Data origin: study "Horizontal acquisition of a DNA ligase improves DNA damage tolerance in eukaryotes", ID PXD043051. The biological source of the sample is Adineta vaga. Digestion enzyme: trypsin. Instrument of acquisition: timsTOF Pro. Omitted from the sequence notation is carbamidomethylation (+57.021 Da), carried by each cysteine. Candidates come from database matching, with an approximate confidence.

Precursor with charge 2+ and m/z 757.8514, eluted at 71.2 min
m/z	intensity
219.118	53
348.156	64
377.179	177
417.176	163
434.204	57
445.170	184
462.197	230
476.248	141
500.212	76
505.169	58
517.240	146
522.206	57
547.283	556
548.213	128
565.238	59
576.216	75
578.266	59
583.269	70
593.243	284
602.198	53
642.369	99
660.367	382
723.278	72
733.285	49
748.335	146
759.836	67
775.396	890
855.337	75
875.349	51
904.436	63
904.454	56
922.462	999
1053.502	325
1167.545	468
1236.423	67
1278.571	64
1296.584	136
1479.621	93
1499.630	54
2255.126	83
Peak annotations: 377.18 [y3], 476.25 [y4], 547.28 [y5], 660.37 [y6], 775.40 [y7], 922.46 [y8], 1053.50 [y9], 1167.55 [y10], 1296.58 [y11], 348.16 [b3], 462.20 [b4], 593.24 [b5], 855.34 [b7], 904.45 [y8-H2O], 1278.57 [y11-H2O], 445.17 [b4-NH3], 576.22 [b5-NH3], 723.28 [b6-NH3], 434.20 [a4], 522.21 [internal ENMF]
Possible identities:
1. FAENMFDIAVSDR 99%
Calculated mass: 1513.6871 Da | Bond coverage: 9 of 12 | Residues the ladder does not order: F1-A2, S11-R13